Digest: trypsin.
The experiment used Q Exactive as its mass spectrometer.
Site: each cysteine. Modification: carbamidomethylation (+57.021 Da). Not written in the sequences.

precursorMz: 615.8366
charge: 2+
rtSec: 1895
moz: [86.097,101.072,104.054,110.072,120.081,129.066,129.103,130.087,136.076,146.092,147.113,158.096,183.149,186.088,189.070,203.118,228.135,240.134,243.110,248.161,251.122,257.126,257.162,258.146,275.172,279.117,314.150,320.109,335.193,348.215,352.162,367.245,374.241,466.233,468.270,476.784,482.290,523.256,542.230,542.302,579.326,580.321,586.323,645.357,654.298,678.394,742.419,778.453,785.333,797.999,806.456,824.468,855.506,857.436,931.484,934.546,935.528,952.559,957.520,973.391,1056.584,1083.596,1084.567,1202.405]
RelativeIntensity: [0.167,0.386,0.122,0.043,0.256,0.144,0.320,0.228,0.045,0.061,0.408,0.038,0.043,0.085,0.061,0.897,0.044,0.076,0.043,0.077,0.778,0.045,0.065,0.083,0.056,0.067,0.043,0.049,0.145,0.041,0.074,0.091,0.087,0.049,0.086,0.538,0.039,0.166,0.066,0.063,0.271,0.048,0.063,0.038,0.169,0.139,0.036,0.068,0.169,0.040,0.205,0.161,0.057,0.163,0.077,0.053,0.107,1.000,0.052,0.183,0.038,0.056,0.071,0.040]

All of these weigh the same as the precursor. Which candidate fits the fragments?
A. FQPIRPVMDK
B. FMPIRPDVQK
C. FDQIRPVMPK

B, which is FMPIRPDVQK. Per candidate, the matched b and y ions number 4 for A, 13 for B and 4 for C.

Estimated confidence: very strong
Marked peaks: immonium L/I = 86.097; immonium Q = 101.072; immonium M = 104.054; immonium F = 120.081; y(1)-H2O = 129.103; y(1)-NH3 = 130.087; y(1) = 147.113; VQ internal = 228.135; a(2) = 251.122; y(2)-H2O = 257.162; y(2)-NH3 = 258.146; y(2) = 275.172; b(2) = 279.117; PIR internal = 367.245; y(3) = 374.241; y(8)-NH3++ = 468.270; y(8)++ = 476.784; y(9)++ = 542.302; PIRPD internal = 579.326; y(5) = 586.323; b(5) = 645.357; PIRPDV internal = 678.394; y(7) = 855.506; b(7) = 857.436; y(8)-H2O = 934.546; y(8)-NH3 = 935.528; y(8) = 952.559; y(9) = 1083.596; b(9) = 1084.567
Probable second peptide in the scan: AGQGMMMGMSTK (2+), giving b(2) = 129.066; y(2) = 248.161; b(3) = 257.126; b(4) = 314.150; y(3) = 335.193; y(4) = 466.233; y(5) = 523.256; y(6) = 654.298; y(7) = 785.333